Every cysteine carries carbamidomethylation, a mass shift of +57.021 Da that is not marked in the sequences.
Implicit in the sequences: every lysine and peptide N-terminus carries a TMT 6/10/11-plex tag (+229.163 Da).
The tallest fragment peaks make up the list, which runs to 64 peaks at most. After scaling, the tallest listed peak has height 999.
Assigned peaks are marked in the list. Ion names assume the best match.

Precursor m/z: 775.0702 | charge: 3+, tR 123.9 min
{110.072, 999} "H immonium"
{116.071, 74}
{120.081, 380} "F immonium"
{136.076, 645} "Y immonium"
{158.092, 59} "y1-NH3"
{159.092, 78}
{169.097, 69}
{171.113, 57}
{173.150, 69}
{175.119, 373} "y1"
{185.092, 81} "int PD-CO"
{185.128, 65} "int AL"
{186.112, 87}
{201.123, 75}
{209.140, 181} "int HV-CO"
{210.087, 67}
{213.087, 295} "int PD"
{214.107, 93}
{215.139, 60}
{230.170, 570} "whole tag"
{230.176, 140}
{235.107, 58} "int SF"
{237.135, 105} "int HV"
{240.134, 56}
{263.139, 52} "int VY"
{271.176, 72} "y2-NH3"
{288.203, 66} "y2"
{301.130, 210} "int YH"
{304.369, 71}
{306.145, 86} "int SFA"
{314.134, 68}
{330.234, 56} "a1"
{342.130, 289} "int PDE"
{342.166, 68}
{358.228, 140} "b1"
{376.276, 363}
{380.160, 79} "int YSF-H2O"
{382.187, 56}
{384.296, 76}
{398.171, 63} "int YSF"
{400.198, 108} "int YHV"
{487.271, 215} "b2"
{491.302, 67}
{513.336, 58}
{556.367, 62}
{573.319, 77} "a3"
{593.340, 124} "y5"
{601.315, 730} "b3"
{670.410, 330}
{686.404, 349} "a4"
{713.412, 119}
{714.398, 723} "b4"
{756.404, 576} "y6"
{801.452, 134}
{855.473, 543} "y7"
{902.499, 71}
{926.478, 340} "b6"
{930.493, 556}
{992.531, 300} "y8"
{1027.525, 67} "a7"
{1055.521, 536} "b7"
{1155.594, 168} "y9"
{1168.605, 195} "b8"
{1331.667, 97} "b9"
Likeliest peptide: QENLPDEIYHVYSFALR (very strong)
Calculated monoisotopic mass: 2322.1847 Da
Precursor mass error: +1.7 ppm
Matched intensity: 77%
Bond coverage: 13 of 16
Protein: N-terminal Xaa-Pro-Lys N-methyltransferase 1 (NTMT1, Q9BV86)
Precursor neutral mass: 2322.189 Da
Order not fixed by the main ion series: P5-D6, S13-A15

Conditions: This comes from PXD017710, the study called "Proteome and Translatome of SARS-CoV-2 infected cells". The sample under study is from Homo sapiens. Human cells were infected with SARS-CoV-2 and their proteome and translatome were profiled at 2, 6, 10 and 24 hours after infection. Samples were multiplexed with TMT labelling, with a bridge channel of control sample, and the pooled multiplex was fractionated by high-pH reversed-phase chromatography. Sample conditions: run type: fraction series; material: cells; fraction: 4. Digestion: trypsin. Fragment spectra were generated by HCD and measured on Q Exactive HF.